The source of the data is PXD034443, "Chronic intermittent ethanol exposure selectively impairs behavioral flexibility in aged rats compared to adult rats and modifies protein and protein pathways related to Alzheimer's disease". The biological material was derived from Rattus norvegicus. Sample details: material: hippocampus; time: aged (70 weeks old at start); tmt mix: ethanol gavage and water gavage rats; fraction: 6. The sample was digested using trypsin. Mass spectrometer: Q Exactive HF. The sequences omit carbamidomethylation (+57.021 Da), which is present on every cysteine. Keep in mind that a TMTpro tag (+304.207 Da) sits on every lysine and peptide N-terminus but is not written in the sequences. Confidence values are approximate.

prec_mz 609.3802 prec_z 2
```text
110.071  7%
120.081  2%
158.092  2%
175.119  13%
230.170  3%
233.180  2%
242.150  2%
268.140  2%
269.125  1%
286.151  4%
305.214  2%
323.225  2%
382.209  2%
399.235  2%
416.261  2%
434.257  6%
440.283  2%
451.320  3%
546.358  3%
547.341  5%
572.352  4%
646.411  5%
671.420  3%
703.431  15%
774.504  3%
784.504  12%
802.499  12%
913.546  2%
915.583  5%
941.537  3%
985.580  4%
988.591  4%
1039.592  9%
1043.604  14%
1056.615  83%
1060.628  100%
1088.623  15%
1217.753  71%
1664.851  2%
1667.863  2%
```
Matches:
1) ELVGVLQR (confidence 0.99)
Monoisotopic mass: 1216.7464 Da
Precursor mass error: -0.5 ppm
Order not fixed by the main ion series: none
Marked peaks:
```text
110.071  7% (?)
120.081  2% (?)
158.092  2% (y1-NH3)
175.119  13% (y1)
230.170  3% (?)
233.180  2% (?)
242.150  2% (?)
268.140  2% (?)
269.125  1% (?)
286.151  4% (y2-NH3)
305.214  2% (tag ion)
323.225  2% (?)
382.209  2% (?)
399.235  2% (y3-NH3)
416.261  2% (y3)
434.257  6% (b1)
440.283  2% (?)
451.320  3% (?)
546.358  3% (?)
547.341  5% (b2)
572.352  4% (y5)
646.411  5% (b3)
671.420  3% (y6)
703.431  15% (b4)
774.504  3% (a5)
784.504  12% (y7)
802.499  12% (b5)
913.546  2% (?)
915.583  5% (b6)
941.537  3% (?)
985.580  4% (?)
988.591  4% (?)
1039.592  9% (?)
1043.604  14% (?)
1056.615  83% (?)
1060.628  100% (?)
1088.623  15% (?)
1217.753  71% (precursor)
1664.851  2% (?)
1667.863  2% (?)
```